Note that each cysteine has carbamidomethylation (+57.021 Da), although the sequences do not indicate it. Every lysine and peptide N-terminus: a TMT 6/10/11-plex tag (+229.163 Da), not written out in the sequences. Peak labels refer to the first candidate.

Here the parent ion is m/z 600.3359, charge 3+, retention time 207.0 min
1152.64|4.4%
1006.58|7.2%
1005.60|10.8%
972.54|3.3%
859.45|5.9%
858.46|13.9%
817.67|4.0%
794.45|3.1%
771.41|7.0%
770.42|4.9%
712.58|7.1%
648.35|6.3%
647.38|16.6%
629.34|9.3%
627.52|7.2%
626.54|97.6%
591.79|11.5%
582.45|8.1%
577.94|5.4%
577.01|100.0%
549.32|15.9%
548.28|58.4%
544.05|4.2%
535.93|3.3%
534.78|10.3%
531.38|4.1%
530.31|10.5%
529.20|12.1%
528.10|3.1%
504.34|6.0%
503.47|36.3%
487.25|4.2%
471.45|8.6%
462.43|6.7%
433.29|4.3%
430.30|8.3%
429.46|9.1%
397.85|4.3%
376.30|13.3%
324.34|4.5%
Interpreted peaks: y4++ 324.34 | y1 376.30 | y5++ 397.85 | y2 433.29 | y6++ 471.45 | b7++ 503.47 | y3 548.28 | y3 13C 549.32 | b8++ 577.01 | b9++ 626.54 | y4-H2O 629.34 | y4 647.38 | y4 13C 648.35 | b11++ 712.58 | y5 794.45 | b6 858.46 | b6 13C 859.45 | b7 1005.60 | b7 13C 1006.58 | b8 1152.64
Top hit: TADELVFFVN(+0.98)GK
Confidence: high, 98%
PTMs: deamidation on N10 | Calculated mass: 1797.9918 Da | Share of listed intensity explained: 76% | Backbone bonds with an ion: 6 of 11 | Neutral mass: 1797.986 Da | Residues whose order the peaks leave open: T1-V6

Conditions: Organism: Rattus norvegicus. Sample conditions: strain: Han Wistar (RjHan:WI); time: 12 weeks on diet; diet: CDAA and CSAA animals mixed in one TMT plex. enzyme=trypsin. Tandem mass spectra were obtained on Orbitrap Fusion Lumos by means of CID fragmentation. Fragment masses are of low resolution, good to about 0.5 m/z.